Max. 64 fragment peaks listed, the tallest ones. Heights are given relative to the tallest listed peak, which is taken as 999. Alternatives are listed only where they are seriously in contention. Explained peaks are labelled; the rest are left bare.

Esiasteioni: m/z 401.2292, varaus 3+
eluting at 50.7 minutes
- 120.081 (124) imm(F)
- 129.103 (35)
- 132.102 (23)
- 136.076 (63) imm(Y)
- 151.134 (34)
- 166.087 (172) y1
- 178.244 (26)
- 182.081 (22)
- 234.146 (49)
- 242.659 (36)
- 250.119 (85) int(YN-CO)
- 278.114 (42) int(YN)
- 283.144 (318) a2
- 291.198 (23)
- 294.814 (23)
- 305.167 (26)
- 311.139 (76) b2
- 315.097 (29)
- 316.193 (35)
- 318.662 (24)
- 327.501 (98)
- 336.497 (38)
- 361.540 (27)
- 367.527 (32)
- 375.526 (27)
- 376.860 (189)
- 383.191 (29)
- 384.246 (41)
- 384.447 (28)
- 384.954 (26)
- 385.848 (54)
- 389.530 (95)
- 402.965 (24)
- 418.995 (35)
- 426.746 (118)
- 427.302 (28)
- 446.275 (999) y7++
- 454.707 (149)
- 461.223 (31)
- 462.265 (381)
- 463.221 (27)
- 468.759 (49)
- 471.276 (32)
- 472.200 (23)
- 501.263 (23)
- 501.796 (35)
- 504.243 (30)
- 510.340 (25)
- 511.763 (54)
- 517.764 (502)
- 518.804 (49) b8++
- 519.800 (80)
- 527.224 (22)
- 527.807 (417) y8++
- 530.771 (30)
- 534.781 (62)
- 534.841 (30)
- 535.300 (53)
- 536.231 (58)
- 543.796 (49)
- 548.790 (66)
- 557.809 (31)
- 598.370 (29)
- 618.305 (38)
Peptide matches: {"FYNRLTKLF": "98%"}
PTMs: none; Elemental formula: C59H88N14O13; Calculated monoisotopic mass: 1200.6655 Da; Precursor mass error: +0.2 ppm; Intensity explained: 42%; Cleavages seen: 3 of 8; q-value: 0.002; Protein match: Orofacial cleft 1 candidate gene 1 protein (OFCC1, Q8IZS5); Position in protein: 120-128; Protein's organism: Homo sapiens

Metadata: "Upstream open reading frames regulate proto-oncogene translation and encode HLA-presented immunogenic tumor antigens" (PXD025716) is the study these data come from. Organism of origin: Homo sapiens. Data were acquired on peptides that had not been treated with a protease. Dissociation method: CID.